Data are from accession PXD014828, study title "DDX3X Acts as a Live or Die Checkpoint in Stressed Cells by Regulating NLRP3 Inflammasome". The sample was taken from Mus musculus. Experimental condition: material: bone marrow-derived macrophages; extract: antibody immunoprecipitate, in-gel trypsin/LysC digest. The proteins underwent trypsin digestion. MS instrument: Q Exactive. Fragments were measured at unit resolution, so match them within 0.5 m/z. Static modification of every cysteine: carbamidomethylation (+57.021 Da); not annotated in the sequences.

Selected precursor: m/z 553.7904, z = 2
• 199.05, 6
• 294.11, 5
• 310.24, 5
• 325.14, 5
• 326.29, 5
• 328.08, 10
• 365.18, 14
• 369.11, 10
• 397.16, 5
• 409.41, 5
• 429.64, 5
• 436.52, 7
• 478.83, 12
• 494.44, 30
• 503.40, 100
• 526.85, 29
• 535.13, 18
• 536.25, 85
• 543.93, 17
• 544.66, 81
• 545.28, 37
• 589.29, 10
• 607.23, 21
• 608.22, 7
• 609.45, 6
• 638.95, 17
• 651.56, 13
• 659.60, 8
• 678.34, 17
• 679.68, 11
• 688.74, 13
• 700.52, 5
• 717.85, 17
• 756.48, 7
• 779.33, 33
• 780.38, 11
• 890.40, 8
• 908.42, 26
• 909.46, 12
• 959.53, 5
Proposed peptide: TPETALEAFK
Estimated probability: 99%
Lower-ranked matches: -
Mods: none | Mass error: +0.6 ppm | Matched intensity: 54% | Protein match: Isoform 5 of Formin-1 (Fmn1, Q05860-5) | Location: 396-405 | Residues whose order the peaks leave open: L6-E7, F9-K10
Assigned peaks: 294.11 = y2, 365.18 = y3, 607.23 = y5, 678.34 = y6, 779.33 = y7, 908.42 = y8, 503.40 = y9^2, 199.05 = b2, 328.08 = b3, 589.29 = y5-H2O, 890.40 = y8-H2O, 310.24 = b3-H2O, 494.44 = y9-H2O^2 or y4, 544.66 = prec-H2O^2, 608.22 = y5 M+1, 780.38 = y7 M+1, 909.46 = y8 M+1